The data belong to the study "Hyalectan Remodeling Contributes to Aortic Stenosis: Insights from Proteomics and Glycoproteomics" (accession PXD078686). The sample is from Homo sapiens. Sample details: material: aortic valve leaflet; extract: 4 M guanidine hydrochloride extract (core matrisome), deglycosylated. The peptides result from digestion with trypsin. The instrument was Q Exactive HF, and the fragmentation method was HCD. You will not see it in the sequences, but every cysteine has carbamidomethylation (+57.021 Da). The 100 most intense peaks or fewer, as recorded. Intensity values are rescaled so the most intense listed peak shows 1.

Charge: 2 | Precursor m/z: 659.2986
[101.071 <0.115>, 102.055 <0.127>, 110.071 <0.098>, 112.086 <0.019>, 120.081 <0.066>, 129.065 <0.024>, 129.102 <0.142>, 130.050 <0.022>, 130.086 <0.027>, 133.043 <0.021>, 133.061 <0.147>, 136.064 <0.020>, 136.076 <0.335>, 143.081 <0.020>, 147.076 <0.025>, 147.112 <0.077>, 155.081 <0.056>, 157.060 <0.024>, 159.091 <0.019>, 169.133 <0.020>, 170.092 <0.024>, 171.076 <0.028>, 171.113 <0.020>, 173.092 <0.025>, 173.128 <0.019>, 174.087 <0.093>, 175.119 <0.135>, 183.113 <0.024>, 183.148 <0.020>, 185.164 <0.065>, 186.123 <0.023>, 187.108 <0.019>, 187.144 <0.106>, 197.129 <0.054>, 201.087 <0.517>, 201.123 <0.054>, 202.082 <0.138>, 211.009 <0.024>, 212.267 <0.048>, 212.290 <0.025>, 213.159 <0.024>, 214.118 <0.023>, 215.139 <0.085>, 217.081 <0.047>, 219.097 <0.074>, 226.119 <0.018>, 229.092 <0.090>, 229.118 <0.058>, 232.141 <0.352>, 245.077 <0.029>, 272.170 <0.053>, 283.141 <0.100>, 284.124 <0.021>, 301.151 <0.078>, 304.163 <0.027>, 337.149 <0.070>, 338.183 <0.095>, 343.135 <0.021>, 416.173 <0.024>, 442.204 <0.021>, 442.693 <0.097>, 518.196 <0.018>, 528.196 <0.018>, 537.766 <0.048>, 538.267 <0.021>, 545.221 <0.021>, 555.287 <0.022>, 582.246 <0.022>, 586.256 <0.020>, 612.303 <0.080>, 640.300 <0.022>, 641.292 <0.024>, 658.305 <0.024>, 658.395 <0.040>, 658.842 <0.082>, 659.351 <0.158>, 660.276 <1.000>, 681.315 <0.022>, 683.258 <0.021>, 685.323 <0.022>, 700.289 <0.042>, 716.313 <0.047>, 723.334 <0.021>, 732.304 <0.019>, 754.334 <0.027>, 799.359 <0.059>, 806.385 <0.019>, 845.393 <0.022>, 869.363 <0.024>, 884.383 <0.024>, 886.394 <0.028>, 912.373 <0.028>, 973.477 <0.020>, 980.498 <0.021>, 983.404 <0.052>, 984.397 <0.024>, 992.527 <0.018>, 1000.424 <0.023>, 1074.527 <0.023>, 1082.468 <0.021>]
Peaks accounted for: 219.10 -> y2 +EA | 202.08 -> b2 +NS | 301.15 -> b3 +V | 416.17 -> b4 +D | 545.22 -> b5 +E | 886.39 -> b8 +LNN | 1000.42 -> b9 +N | 201.09 -> y2-H2O | 283.14 -> b3-H2O | 284.12 -> b3-NH3 | 528.20 -> b5-NH3 | 640.30 -> b6-H2O | 754.33 -> b7-H2O | 869.36 -> b8-NH3 | 983.40 -> b9-NH3 | 1082.47 -> b10-NH3 | 174.09 -> a2 | 343.14 -> internal NNN | 442.20 -> internal NNNV | 102.06 -> imm(E)
Sequence: NSVDELNNNVEA (firm)
PTMs: none; Chemical formula: C52H84N16O24; Precursor mass error: -1.4 ppm; Intensity explained: 22%; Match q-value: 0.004; Taxon: Homo sapiens; Order not fixed by the main ion series: N1-S2, L6-N8, E11-A12